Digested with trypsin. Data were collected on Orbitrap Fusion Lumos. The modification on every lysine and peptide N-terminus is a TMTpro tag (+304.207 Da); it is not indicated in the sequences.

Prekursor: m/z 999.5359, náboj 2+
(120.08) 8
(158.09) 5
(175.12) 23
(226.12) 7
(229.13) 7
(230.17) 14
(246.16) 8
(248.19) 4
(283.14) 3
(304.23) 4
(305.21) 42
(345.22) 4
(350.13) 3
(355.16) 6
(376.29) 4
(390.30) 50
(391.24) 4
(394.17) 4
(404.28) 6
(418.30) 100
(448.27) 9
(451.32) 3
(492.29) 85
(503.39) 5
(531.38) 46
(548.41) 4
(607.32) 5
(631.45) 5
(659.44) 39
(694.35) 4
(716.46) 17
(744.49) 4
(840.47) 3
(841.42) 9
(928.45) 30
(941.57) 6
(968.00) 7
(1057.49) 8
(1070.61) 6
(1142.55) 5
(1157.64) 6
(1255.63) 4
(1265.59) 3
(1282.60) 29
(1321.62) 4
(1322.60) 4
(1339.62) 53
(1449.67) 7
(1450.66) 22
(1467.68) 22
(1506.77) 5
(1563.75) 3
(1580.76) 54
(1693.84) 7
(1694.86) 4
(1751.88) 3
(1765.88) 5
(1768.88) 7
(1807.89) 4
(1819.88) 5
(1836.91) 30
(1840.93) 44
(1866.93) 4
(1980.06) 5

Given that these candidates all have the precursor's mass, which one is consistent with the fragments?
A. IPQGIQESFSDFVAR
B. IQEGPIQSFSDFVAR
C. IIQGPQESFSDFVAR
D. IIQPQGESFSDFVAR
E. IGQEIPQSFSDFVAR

C = IIQGPQESFSDFVAR.

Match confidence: 0.99
Annotated peaks: 175.12 y(1) | 246.16 y(2) | 345.22 y(3) | 492.29 y(4) | 607.32 y(5) | 694.35 y(6) | 841.42 y(7) | 928.45 y(8) | 1057.49 y(9) | 1282.60 y(11) | 1339.62 y(12) | 1467.68 y(13) | 1580.76 y(14) | 418.30 b(1) | 531.38 b(2) | 659.44 b(3) | 716.46 b(4) | 941.57 b(6) | 1070.61 b(7) | 1157.64 b(8) | 1506.77 b(11) | 158.09 y(1)-NH3 | 229.13 y(2)-NH3 | 1321.62 y(12)-H2O | 1322.60 y(12)-NH3 | 1449.67 y(13)-H2O | 1450.66 y(13)-NH3 | 1563.75 y(14)-NH3 | 390.30 a(1) | 503.39 a(2) | 631.45 a(3) | 226.12 int PQ | 283.14 int QGP | 350.13 int FSD | 355.16 int PQE | 120.08 Imm-F | 305.21 tag ion